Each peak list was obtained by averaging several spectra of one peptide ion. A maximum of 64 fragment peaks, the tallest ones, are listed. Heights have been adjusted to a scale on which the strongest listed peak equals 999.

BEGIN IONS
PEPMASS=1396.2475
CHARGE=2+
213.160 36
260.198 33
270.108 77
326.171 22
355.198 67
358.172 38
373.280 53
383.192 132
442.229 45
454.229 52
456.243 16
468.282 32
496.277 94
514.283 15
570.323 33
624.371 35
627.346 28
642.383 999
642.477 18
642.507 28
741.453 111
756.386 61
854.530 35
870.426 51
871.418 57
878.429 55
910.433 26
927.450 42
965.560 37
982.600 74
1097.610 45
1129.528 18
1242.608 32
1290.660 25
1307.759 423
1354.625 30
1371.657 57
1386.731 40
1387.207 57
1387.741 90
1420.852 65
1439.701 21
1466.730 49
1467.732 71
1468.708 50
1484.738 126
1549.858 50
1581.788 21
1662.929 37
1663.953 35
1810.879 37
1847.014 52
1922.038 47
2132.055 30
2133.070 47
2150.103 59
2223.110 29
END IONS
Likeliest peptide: VINDKGENGWL(+15.99)EIPIDQLVPGDIIK
Reliability: 99%
Elemental formula: C126H203N31O40
Monoisotopic mass: 2790.4804 Da
Backbone bonds with an ion: 18 of 24
Source protein: Magnesium-transporting ATPase, P-type 1 (mgtA, P0ABB8)
Position in protein: 162-186
Protein's organism: Escherichia coli
Explained peaks:
  260.198 y2 +IK
  373.280 y3 +I
  642.383 y6 +PGD
  741.453 y7 +V
  854.530 y8 +L
  982.600 y9 +Q
  1097.610 y10 +D
  1307.759 y12 +PI
  1420.852 y13 +I
  1549.858 y14 +E
  1922.038 y17 +GWL(+15.99)
  213.160 b2 +VI
  442.229 b4 +ND
  570.323 b5 +K
  627.346 b6 +G
  756.386 b7 +E
  870.426 b8 +N
  927.450 b9 +G
  1242.608 b11 +WL(+15.99)
  1371.657 b12 +E
  1484.738 b13 +I
  1581.788 b14 +P
  2150.103 b19
  624.371 y6-18
  965.560 y9-17
  1847.014 y16-18
  910.433 b9-17
  1354.625 b12-17
  1466.730 b13-18
  1467.732 b13-17
  2133.070 b19-17
  1387.741 p-17^2
  270.108 int. PGD
  326.171 int. PID
  358.172 int. NDK
  383.192 int. PGDI
  454.229 int. PIDQ
  456.243 int. DQLV
  496.277 int. PGDII

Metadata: The sample was taken from Escherichia coli. Peptide fragmentation: HCD.